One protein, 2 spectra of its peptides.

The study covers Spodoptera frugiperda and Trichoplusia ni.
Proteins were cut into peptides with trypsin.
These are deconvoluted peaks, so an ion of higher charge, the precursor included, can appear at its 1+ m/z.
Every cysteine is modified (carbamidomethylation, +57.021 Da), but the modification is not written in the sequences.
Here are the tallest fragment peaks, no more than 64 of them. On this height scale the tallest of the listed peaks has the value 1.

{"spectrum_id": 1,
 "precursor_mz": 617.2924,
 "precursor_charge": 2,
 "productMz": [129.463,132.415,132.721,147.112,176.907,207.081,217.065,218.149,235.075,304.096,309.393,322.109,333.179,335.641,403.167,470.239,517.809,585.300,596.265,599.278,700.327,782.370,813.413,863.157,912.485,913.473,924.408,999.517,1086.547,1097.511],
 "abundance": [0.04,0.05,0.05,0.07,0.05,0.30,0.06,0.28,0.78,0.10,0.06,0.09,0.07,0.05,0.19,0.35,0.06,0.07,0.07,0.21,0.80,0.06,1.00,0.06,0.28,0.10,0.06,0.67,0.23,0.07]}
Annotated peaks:
* 813.413 = y7
* 700.327 = y6
* 235.075 = b2
* 999.517 = y9
* 470.239 = y4
* 207.081 = a2
* 218.149 = y2
* 912.485 = y8
* 1086.547 = y10
* 599.278 = y5
* 403.167 = b4-18
* 304.096 = b3-18
* 322.109 = b3
* 147.112 = y1
* 333.179 = y3
* 217.065 = b2-18
Ranking:
* M(+15.99)SSVITEHDAK 0.99

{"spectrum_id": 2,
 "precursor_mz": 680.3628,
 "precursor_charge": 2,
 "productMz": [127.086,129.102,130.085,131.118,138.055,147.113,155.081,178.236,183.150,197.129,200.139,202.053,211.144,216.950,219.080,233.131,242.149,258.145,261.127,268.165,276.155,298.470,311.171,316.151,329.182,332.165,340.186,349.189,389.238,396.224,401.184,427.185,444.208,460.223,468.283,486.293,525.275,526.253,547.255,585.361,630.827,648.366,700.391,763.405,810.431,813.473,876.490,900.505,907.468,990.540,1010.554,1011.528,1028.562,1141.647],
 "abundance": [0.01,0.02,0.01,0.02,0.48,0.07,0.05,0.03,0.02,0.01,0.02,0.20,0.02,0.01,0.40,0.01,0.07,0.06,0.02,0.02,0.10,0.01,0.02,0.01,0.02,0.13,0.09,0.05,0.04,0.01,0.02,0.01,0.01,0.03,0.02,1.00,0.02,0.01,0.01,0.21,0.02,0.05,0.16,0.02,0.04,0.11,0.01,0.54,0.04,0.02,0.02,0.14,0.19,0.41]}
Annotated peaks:
* 486.293 = y4
* 900.505 = y8
* 1141.647 = y10
* 219.080 = b2
* 585.361 = y5
* 1028.562 = y9
* 700.391 = y6
* 1011.528 = y9-17
* 332.165 = b3
* 813.473 = y7
* 276.155 = y2
* 340.186 = PLE internal
* 242.149 = LQ internal
* 147.113 = y1
* 258.145 = y2-18
* 648.366 = prec-64^2
* 155.081 = b2-64
* 810.431 = b8-64
* 389.238 = y3
* 460.223 = b4
* 311.171 = LQS-18 internal
* 468.283 = y4-18
* 129.102 = y1-18
* 268.165 = b3-64
* 183.150 = PL-28 internal
* 211.144 = PL internal
* 329.182 = LQS internal
* 261.127 = M(+15.99)L internal
* 1010.554 = y9-18
* 396.224 = b4-64
* 316.151 = SID internal
* 233.131 = M(+15.99)L-28 internal
* 444.208 = QSID internal
* 547.255 = b5
* 130.085 = y1-17
* 197.129 = VP internal
Ranking:
* AM(+15.99)LQSIDVPLEK 0.99

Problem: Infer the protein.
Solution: Tyrosine--tRNA ligase (LOC113503429, A0A7E5WK95, Trichoplusia ni).

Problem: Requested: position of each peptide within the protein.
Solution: AMLQSIDVPLEK (100-111), MSSVITEHDAK (133-143).

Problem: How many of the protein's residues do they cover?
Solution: Together they cover 23 out of 524 residues (4%).